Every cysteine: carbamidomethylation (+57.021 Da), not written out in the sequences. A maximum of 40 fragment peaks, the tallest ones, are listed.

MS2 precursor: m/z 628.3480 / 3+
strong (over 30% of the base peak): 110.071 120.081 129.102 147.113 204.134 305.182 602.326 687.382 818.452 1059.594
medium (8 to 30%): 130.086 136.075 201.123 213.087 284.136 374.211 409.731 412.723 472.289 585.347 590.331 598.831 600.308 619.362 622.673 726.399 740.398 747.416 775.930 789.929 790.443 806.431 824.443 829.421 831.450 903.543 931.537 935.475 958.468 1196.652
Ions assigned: y1 (147.113) | y2 (204.134) | y3 (305.182) | y5 (590.331) | y6 (687.382) | y7 (824.443) | y7++ (412.723) | b4 (472.289) | b5 (619.362) | b6 (747.416) | b6++ (374.211) | b7 (818.452) | b7++ (409.731) | b8 (931.537) | b9 (1059.594) | b10 (1196.652) | b10++ (598.831) | b12++ (740.398) | b13++ (789.929) | y1-H2O (129.102) | y1-NH3 (130.086) | y7-H2O (806.431) | y8-NH3 (935.475) | b5-NH3 (602.326) | b14-H2O++ (831.450) | a8 (903.543) | prec-NH3+++ (622.673) | VT internal (201.123) | imm H (110.071) | imm F (120.081)
ID: RLTTFQALQHPWVTGK
ID confidence: 99%
PTMs: none | Chemical formula: C87H135N25O22 | Calculated mass: 1882.0214 Da | Mass error: +0.4 ppm | Intensity explained: 85% | Backbone bonds with an ion: 12 of 15 | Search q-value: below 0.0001 | Residues the ladder does not order: R1-T4

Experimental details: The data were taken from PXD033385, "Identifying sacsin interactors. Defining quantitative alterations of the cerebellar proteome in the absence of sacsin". Organisms in this study: Homo sapiens and Mus musculus. Sample conditions: strain: C57BL/6; material: cerebellum; genotype: wild type; extract: whole tissue lysate (8 M urea); method: Orbitrap Exploris 480. The enzyme used for digestion was trypsin. Fragmented by HCD.